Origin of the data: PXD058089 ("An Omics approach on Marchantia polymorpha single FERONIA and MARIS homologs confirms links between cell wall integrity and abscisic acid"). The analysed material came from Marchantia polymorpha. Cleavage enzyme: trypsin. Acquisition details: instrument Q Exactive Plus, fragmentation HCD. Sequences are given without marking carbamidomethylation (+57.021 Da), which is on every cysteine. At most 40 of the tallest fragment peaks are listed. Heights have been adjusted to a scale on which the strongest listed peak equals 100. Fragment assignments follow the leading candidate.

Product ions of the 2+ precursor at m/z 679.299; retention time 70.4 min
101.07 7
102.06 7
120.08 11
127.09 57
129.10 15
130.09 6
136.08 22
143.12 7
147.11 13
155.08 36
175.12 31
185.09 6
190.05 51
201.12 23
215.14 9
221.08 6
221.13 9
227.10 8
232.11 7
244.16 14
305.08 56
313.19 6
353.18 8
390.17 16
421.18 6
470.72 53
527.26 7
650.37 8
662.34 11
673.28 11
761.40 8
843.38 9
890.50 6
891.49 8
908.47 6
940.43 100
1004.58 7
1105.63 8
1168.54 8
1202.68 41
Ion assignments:
  175.12 y1 +R
  421.18 y3 +MD
  673.28 y5 +HD
  843.38 y7 +GL
  940.43 y8 +P
  470.72 y8++
  527.26 y9++ +I
  1168.54 y10 +D
  190.05 b1 +[Acetyl]-M[Oxidation]
  305.08 b2 +D
  390.17 a3
  127.09 internal PG-CO
  155.08 internal PG
Proposed peptides:
1) [Acetyl]-M[Oxidation]DIPGLHDMDR, probability 99%
Elemental formula: C55H88N16O20S2
Cleavages seen: 7 of 10
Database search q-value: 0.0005
Precursor neutral mass: 1356.583 Da